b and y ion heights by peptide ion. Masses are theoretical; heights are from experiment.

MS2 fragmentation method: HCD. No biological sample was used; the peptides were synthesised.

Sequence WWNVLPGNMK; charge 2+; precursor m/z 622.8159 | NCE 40
147.11 6 y1
278.15 8 y2
373.17 12 b2
392.20 8 y3
449.22 10 y4
487.21 6 b3
546.27 100 y5
586.28 1 b4
659.35 16 y6
758.42 2 y7
872.47 6 y8
1058.55 1 y9

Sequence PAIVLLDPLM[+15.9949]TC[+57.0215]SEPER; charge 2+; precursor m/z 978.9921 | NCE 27
169.10 42 b2
175.12 3 y1
282.18 85 b3
381.25 97 b4
401.21 22 y3
494.33 84 b5
530.26 4 y4
607.42 33 b6
617.29 4 y5
618.27 6 y10²⁺
722.44 55 b7
777.32 4 y6
838.41 3 y14²⁺
878.37 9 y7
1025.40 7 y8
1138.49 3 y9
1235.54 100 y10
1350.57 64 y11
1463.65 34 y12
1556.77 3 b14
1576.73 20 y13
1675.80 6 y14

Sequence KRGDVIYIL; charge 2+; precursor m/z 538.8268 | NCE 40
132.10 14 y1
245.19 18 y2
278.66 1 b5²⁺
285.20 4 b2
335.21 7 b6²⁺
408.25 1 y3
416.74 4 b7²⁺
457.25 40 b4
556.32 44 b5
669.40 81 b6
832.47 100 b7
945.55 5 b8